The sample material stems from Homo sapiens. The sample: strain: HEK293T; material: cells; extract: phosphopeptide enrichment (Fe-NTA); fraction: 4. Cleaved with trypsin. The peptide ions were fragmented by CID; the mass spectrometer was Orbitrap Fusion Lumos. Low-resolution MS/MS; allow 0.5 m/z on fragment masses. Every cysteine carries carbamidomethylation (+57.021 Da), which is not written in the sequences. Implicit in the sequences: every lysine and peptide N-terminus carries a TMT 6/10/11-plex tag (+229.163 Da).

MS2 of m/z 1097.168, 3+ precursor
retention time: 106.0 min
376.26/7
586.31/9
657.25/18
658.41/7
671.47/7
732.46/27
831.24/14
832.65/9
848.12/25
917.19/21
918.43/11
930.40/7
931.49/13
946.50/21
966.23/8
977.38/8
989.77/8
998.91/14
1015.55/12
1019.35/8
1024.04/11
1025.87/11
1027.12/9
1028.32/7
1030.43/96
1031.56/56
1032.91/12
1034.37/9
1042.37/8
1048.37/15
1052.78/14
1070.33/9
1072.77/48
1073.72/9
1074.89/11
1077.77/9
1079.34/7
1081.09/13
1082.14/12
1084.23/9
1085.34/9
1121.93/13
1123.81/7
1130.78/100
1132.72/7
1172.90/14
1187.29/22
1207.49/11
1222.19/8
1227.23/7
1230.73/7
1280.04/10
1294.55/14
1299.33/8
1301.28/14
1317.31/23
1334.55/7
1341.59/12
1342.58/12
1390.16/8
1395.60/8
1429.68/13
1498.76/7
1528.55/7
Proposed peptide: NLEAPYIPDVSS(+79.97)PSDTSNFDVDDDVLR
Estimated confidence: moderate, 75%
Lower-ranked matches: NLEAPYIPDVSSPS(+79.97)DTSNFDVDDDVLR [very weak, 15%]; NLEAPYIPDVS(+79.97)SPSDTSNFDVDDDVLR [very weak, 5%]
Localization is not certain.
From protein: Serine/threonine-protein kinase MRCK beta (CDC42BPB, Q9Y5S2) | Protein positions: 352-378
Fragment ions for the first candidate: b3 = 586.31 | b4 = 657.25 | b4 M+1 = 658.41 | b10++ = 671.47 | y6 = 732.46 | y7 = 831.24 | y15++ = 848.12 | b6 = 917.19 | y16++ = 931.49 | y8 = 946.50 | b16++ = 998.91 | y18-H2O++ = 1015.55 | b7 = 1030.43 | b7 M+1 = 1031.56 | y19-H3PO4++ or b17-H2O++ = 1032.91 | y19-H2O++ = 1072.77 | b19-H3PO4++ = 1123.81 | y20++ = 1130.78 | b19++ = 1172.90 | y21++ = 1187.29 | y10 = 1207.49 | b21-H3PO4++ = 1230.73 | b21++ = 1280.04 | y11 = 1294.55 | y23++ = 1317.31 | b10 = 1341.59 | b10 M+1 = 1342.58 | y12 = 1395.60